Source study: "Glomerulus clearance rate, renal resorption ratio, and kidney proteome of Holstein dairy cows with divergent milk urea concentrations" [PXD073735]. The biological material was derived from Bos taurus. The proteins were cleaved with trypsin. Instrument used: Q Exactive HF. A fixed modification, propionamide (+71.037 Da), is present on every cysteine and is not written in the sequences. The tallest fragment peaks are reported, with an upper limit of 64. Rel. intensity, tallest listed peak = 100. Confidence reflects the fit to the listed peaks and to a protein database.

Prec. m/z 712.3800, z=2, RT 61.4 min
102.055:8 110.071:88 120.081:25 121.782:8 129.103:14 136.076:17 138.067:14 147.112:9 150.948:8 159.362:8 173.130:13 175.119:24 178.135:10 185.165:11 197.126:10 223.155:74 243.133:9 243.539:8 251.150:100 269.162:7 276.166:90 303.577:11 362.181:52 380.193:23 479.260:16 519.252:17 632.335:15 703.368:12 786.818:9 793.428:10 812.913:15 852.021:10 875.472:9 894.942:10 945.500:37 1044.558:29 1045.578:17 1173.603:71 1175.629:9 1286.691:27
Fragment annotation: y1 at 175.119, y2 at 276.166, y5 at 519.252, y6 at 632.335, y9 at 945.500, y10 at 1044.558, y11 at 1173.603, y12 at 1286.691, b2 at 251.150, b3 at 380.193, b4 at 479.260, b3-H2O at 362.181, a2 at 223.155, parent-H2O^2+ at 703.368, internal-LE at 243.133, immonium E at 102.055, immonium H at 110.071
Sequence: HLEVAEILGADTR
Probability: 99%
Competing matches: n/a
PTMs: none; Chemical formula: C61H102N18O21; Error: -0.9 ppm; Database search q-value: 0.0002; Taxon: Bos taurus; Neutral mass: 1422.745 Da; Order not fixed by the main ion series: A5-I7, G9-D11